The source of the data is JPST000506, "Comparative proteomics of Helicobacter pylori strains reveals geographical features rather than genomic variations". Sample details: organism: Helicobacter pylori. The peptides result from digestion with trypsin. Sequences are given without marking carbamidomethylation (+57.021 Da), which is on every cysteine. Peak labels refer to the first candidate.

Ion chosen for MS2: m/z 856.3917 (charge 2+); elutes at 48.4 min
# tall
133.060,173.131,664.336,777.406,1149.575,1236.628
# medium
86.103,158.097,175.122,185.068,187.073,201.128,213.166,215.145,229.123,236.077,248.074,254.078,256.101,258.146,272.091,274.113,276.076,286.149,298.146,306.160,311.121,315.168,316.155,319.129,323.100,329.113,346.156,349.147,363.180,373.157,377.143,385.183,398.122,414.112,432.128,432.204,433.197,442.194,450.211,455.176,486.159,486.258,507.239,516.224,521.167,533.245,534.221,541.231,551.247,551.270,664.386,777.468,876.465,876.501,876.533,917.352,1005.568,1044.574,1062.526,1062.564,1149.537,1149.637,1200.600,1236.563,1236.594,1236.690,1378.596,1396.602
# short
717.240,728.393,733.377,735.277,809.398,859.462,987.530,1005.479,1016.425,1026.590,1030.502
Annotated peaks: 175.12 [y1]; 306.16 [y2]; 363.18 [y3]; 450.21 [y4]; 551.27 [y5]; 664.34 [y6]; 777.41 [y7]; 876.50 [y8]; 1005.57 [y9]; 1062.56 [y10]; 1149.58 [y11]; 1236.63 [y12]; 1396.60 [y13]; 201.13 [b2]; 316.16 [b3]; 158.10 [y1-NH3]; 346.16 [y3-NH3]; 432.20 [y4-H2O]; 433.20 [y4-NH3]; 533.25 [y5-H2O]; 534.22 [y5-NH3]; 859.46 [y8-NH3]; 987.53 [y9-H2O]; 1044.57 [y10-H2O]; 1378.60 [y13-H2O]; 298.15 [b3-H2O]; 917.35 [b9-H2O]; 173.13 [a2]; 187.07 [internal GE]; 229.12 [internal ID]; 248.07 [internal CS]
Proposed sequence: SIDCSSGEVIITSGMR - high, 99%
Calculated monoisotopic mass: 1710.7917 Da; Backbone bonds with an ion: 14 of 15; Precursor neutral mass: 1710.769 Da